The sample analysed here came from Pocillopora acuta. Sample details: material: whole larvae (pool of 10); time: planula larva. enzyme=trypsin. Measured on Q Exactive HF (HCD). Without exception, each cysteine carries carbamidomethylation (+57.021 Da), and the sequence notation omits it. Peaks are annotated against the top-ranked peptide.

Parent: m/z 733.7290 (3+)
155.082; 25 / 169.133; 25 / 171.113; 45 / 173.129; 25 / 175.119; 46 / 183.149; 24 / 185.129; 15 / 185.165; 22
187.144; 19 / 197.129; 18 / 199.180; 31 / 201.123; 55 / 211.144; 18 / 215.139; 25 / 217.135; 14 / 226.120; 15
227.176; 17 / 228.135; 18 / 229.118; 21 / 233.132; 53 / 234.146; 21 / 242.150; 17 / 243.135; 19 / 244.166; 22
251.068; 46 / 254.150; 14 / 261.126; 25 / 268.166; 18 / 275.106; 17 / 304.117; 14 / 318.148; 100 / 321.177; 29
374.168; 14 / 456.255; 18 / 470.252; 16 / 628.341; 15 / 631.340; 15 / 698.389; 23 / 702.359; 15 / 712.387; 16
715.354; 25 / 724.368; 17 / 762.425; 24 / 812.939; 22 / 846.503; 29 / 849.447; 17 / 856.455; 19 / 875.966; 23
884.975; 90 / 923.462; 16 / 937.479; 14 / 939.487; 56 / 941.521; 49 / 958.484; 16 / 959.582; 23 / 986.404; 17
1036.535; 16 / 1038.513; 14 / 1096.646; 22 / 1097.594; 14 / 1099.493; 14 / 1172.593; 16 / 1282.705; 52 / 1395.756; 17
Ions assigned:
b2+: 171.113
y2+: 234.146
internal GAI: 242.150
b3-CH4SO+: 254.150
b3+: 318.148
y3+: 321.177
b5-H2O+: 470.252
y13++: 698.389
b8-H2O+: 715.354
y15++: 762.425
y16++: 812.939
y8+: 846.503
y17++: 856.455
y18-H2O++: 875.966
y18++: 884.975
y19++: 941.521
y9+: 959.582
y10+: 1096.646
y12+: 1282.705
Ranked matches:
#1 AVM[Oxidation]IGSTGAIGEHLLGELLSSK - confident
Modified residues: oxidation on M3 | Calculated monoisotopic mass: 2198.1617 Da | Matched intensity: 40% | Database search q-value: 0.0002